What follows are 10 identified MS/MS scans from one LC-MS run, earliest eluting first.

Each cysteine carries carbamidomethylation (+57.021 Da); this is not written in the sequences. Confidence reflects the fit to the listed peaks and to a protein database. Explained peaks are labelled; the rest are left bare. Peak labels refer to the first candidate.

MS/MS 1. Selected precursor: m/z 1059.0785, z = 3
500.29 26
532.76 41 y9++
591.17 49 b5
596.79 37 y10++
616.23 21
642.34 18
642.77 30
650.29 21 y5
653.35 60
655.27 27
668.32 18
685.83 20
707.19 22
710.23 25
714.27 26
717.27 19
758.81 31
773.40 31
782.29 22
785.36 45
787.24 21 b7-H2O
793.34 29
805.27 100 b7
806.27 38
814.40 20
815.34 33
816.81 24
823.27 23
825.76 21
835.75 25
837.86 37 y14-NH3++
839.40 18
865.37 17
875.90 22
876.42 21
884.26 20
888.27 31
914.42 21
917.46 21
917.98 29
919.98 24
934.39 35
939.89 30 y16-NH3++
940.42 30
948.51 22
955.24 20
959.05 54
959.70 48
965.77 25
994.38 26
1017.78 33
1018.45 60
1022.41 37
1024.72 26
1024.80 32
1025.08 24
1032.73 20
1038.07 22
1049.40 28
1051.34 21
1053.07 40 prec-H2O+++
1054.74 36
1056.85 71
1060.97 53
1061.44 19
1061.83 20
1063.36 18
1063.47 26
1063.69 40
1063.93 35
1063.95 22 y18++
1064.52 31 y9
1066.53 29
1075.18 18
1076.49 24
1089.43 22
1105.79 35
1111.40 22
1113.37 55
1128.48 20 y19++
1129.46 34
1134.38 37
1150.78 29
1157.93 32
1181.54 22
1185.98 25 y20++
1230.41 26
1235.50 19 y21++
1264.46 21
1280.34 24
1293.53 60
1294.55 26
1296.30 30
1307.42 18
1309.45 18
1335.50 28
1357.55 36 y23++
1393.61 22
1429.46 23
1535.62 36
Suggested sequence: DGECEDVDECAM(ox)GTHTCQPGFLCQNTK (0.90)

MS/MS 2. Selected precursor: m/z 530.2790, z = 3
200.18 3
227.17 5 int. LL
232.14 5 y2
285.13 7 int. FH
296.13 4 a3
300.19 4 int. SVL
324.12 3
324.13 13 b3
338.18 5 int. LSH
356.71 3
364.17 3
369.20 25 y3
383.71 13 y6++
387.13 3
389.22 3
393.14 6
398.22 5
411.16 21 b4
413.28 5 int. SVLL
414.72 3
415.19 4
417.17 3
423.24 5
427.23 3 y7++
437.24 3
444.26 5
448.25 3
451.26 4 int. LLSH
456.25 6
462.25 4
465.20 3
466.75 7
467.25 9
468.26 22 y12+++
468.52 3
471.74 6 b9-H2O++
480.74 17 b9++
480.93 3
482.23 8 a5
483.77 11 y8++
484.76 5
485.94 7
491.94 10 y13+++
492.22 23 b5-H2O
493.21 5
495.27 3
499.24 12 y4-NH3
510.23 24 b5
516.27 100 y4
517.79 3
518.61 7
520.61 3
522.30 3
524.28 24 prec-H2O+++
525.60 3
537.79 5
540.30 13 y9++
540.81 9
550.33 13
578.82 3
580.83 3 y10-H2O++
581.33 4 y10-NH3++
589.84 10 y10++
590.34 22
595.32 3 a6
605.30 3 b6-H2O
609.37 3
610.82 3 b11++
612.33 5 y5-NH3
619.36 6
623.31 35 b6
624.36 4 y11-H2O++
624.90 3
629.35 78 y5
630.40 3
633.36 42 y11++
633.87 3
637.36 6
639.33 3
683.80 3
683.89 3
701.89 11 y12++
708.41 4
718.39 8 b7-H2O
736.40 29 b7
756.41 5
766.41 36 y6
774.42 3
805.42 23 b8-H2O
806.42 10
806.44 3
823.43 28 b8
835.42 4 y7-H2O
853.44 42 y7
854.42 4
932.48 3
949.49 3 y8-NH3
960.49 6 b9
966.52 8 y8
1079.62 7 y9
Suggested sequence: DAHSVLLSHIFHGR (0.99)

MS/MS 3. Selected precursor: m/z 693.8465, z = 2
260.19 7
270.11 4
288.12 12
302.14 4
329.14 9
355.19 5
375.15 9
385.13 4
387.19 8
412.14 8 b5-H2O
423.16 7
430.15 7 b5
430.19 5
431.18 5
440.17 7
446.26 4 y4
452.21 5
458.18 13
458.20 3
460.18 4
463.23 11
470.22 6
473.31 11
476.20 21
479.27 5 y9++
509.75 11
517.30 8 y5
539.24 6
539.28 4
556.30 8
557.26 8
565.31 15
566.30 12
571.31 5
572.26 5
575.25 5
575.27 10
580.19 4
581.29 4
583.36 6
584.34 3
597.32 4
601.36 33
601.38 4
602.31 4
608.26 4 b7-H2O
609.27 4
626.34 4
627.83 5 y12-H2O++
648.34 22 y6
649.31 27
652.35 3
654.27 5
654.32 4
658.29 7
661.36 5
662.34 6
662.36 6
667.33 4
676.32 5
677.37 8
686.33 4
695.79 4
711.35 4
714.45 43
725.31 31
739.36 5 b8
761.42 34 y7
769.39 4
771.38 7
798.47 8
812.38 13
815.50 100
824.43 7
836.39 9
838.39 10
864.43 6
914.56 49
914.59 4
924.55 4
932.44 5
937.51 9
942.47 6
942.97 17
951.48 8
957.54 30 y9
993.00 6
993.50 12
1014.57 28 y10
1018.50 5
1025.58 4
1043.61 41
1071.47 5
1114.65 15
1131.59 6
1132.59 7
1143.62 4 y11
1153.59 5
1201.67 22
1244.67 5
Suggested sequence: GGEEGPVLMAEAVK (0.99)

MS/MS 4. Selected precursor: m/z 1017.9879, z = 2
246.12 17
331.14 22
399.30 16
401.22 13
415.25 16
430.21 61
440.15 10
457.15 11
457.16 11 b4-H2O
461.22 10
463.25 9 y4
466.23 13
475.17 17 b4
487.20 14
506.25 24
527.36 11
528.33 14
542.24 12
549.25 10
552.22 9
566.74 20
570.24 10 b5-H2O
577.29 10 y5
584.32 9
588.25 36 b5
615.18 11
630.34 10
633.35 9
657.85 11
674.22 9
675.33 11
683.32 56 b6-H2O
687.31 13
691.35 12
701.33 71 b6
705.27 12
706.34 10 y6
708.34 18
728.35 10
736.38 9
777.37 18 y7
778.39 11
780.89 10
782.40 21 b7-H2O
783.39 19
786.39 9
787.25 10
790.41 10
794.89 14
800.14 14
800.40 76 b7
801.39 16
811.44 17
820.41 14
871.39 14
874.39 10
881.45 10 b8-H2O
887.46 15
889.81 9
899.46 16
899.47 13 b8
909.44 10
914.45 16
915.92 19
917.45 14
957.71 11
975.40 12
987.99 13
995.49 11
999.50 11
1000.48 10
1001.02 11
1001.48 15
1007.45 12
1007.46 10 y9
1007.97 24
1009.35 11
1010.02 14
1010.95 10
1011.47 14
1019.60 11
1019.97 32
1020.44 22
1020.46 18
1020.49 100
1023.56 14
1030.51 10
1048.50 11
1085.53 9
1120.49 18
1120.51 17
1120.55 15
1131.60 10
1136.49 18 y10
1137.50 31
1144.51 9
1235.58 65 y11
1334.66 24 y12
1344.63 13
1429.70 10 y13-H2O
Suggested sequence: EDETLLVVETEAENTSQK (0.99)

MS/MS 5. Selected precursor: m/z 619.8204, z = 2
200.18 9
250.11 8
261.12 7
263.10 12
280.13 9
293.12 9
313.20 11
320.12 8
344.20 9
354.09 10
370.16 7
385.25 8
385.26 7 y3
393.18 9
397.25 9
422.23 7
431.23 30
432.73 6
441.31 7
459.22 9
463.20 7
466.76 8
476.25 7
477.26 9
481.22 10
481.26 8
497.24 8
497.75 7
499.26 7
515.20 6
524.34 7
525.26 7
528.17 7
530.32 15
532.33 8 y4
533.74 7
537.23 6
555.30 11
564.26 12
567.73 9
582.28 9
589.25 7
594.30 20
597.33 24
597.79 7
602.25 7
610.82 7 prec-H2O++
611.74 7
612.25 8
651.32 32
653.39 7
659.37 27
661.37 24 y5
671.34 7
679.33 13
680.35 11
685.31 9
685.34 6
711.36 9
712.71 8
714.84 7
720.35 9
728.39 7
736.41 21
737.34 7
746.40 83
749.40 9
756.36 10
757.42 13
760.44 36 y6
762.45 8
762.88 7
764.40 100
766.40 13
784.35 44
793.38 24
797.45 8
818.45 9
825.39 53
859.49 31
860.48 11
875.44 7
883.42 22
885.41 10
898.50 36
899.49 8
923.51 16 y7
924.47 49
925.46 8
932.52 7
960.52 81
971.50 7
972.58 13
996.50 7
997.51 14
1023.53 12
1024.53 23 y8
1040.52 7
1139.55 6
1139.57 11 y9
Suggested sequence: VDTYVEFPLR (0.90)
Probable second peptide in the scan: YKEEYAVLISEAQAIK (3+), giving y6 659.37, y7 746.40, b6 784.35, y8 859.49, b7 883.42, y9 972.58

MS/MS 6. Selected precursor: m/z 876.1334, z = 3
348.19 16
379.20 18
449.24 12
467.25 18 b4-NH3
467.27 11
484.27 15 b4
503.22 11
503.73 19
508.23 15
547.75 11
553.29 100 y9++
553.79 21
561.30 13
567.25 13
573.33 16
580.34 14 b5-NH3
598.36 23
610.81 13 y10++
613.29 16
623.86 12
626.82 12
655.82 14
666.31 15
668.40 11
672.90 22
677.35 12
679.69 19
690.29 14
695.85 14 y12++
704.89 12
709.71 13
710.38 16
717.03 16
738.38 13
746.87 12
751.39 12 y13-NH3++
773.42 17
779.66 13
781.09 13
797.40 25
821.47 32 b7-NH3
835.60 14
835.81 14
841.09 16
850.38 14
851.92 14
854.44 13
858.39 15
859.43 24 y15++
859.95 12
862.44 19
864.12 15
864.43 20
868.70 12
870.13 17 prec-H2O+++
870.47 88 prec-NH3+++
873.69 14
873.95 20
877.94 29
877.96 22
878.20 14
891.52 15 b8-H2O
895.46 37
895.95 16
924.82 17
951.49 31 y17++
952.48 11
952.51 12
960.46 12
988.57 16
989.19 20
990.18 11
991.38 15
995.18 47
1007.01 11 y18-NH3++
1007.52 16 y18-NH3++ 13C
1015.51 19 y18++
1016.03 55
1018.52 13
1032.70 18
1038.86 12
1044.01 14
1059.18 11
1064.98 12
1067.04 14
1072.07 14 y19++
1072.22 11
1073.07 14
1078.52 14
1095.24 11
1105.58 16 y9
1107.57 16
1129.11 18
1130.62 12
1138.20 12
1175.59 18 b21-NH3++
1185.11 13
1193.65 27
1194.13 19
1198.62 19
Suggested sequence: QLEILQLAQAQGLDPPTHHFELK (0.90)

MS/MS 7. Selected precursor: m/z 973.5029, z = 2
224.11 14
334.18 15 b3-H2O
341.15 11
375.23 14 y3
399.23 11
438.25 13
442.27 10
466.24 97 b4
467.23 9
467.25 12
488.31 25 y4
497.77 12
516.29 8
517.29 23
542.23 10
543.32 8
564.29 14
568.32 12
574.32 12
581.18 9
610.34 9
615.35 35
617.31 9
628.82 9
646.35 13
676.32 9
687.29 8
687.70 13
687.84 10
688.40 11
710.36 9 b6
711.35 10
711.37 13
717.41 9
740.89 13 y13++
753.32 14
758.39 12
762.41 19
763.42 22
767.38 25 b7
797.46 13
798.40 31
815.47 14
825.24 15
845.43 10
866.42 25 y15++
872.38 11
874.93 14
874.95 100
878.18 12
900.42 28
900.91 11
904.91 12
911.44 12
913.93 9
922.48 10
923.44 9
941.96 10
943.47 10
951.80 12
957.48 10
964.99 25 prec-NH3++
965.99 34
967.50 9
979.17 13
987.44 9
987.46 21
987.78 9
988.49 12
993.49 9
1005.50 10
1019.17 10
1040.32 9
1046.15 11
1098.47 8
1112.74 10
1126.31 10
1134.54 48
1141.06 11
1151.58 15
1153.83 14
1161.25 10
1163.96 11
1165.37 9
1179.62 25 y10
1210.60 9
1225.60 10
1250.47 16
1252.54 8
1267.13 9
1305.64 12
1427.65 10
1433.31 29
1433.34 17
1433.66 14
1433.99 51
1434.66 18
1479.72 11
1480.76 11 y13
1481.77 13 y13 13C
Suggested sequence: ITHNPFGPGQFFDLSIR (0.90)

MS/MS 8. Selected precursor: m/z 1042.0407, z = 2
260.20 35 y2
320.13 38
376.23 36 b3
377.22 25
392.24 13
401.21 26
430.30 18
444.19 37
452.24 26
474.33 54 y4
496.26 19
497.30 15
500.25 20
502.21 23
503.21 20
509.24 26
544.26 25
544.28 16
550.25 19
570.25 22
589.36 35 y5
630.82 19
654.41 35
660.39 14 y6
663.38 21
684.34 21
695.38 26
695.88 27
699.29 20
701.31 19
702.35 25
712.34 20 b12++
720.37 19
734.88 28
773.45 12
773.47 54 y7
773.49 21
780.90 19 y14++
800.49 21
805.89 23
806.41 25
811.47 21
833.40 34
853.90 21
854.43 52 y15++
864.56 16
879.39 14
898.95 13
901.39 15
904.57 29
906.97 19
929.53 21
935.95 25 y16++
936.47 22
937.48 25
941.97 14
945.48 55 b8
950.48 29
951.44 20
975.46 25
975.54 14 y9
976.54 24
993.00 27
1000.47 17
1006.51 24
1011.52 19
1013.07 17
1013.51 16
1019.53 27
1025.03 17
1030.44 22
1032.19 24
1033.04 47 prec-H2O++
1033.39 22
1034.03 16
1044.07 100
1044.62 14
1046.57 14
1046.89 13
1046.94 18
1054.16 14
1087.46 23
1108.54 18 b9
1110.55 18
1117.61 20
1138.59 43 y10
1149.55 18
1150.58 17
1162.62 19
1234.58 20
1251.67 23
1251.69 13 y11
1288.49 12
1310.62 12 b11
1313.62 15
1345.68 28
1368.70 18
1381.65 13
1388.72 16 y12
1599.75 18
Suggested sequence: VLYFGDHIYSDLADLTLK (0.99)

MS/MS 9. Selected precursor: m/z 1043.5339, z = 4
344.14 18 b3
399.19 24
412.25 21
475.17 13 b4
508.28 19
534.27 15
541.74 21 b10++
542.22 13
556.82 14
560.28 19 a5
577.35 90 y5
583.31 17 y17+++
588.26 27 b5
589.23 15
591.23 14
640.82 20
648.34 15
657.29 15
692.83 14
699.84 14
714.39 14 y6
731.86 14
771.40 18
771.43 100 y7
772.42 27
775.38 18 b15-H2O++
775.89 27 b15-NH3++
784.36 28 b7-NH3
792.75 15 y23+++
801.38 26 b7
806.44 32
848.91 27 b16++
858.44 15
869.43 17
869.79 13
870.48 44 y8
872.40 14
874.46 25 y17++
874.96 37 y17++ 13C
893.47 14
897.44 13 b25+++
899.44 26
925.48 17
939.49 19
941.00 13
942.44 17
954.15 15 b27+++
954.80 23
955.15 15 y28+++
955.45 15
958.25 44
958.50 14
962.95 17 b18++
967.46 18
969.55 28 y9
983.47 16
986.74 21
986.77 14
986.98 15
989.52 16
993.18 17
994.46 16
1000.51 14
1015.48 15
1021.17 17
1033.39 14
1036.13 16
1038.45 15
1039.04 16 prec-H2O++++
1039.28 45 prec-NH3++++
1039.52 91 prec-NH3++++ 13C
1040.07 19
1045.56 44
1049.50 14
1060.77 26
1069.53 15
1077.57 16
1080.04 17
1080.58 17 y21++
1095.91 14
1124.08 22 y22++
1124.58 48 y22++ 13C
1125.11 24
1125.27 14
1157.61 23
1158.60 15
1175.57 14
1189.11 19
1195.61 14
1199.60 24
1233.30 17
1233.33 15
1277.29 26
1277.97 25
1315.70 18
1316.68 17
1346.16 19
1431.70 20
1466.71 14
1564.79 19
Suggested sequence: IDDMLNVSGHLLSTAEVESALVEHEAVAEAAVVGHPHPVK (0.90)

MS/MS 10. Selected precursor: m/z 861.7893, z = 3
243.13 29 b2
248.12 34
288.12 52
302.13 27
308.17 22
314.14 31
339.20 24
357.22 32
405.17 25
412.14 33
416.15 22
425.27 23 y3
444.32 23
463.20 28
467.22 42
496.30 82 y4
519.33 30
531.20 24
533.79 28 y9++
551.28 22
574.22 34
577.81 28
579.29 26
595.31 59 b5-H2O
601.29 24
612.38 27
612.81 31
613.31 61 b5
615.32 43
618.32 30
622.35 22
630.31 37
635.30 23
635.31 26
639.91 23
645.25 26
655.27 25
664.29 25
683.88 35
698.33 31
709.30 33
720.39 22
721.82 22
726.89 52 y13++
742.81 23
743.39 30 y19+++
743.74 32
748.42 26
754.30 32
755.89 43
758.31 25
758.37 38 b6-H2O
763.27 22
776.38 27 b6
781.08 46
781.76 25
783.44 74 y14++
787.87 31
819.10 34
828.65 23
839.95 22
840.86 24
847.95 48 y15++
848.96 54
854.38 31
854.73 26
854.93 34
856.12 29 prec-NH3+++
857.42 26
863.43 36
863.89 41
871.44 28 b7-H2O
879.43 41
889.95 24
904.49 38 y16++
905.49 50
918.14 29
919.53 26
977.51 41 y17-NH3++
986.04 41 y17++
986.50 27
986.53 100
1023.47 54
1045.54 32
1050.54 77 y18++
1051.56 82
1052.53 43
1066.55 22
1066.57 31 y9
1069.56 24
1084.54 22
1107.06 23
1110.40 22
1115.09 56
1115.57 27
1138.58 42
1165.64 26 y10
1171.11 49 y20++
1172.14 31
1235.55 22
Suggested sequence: EILQEYLEISSLVQDEVVAIHR (0.99)

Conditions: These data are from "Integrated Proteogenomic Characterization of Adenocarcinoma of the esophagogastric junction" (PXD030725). organism=Homo sapiens. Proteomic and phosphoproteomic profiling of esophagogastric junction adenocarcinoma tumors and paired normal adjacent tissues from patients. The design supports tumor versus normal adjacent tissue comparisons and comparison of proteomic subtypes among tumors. Tissue ground under liquid nitrogen, lysed, TCA precipitated, trypsin digested; phosphopeptides enriched by IMAC; nanoElute reversed-phase gradient, timsTOF Pro in PASEF mode. Sample details: material: esophagogastric junction tissue. Digested with trypsin.